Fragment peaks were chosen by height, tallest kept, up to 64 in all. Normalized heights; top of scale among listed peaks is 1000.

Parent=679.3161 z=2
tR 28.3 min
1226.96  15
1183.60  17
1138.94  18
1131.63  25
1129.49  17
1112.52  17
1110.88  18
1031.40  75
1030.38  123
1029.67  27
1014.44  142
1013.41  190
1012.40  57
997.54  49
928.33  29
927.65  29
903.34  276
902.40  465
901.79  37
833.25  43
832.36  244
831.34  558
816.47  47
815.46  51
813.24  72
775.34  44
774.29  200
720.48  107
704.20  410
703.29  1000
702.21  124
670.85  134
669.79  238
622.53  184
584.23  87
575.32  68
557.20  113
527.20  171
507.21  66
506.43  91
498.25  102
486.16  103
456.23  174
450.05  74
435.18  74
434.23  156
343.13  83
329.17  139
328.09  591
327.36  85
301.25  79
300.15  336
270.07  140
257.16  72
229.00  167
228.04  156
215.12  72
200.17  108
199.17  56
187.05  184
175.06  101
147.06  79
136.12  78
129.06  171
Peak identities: 147.06 y1 +K, 434.23 y4 +SEA, 703.29 y7 +PGD, 774.29 y8 +A, 831.34 y9 +G, 902.40 y10 +A, 1030.38 y11 +Q, 1129.49 y12 +V, 229.00 b2 +[Acetyl]-AD, 328.09 b3 +V, 456.23 b4 +Q, 527.20 b5 +A, 584.23 b6 +G, 129.06 y1-H2O, 200.17 y2-H2O, 343.13 y7-H2O^2+, 813.24 y9-H2O, 1012.40 y11-H2O, 1013.41 y11-NH3, 300.15 a3, 704.20 y7 M+1, 775.34 y8 M+1, 832.36 y9 M+1, 903.34 y10 M+1, 1014.44 y11-NH3 M+1, 1031.40 y11 M+1
Sequence: [Acetyl]-ADVQAGAPGDSEAK
Confidence: firm
Modified residues: acetylation on the N-terminus; Formula: C55H88N16O24; Monoisotopic mass: 1356.6157 Da; Intensity explained: 66%; Backbone bonds with an ion: 8 of 13; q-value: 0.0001; From protein: Lysine--tRNA ligase (kars1.L, A0A8J0UYY4); Position in protein: 2-15; Species: Xenopus laevis; Observed mass: 1356.618 Da; Order taken from the database: A1-D2, P8-D10, S11-A13

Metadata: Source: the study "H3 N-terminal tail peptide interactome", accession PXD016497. The material is from Xenopus laevis. The sample: material: egg extract; extract: biotinylated H3.3 N-terminal tail peptide pull-down, streptavidin beads. Enzyme: trypsin. Acquisition details: instrument Orbitrap Fusion, fragmentation HCD. Fragments were measured at unit resolution, so match them within 0.5 m/z.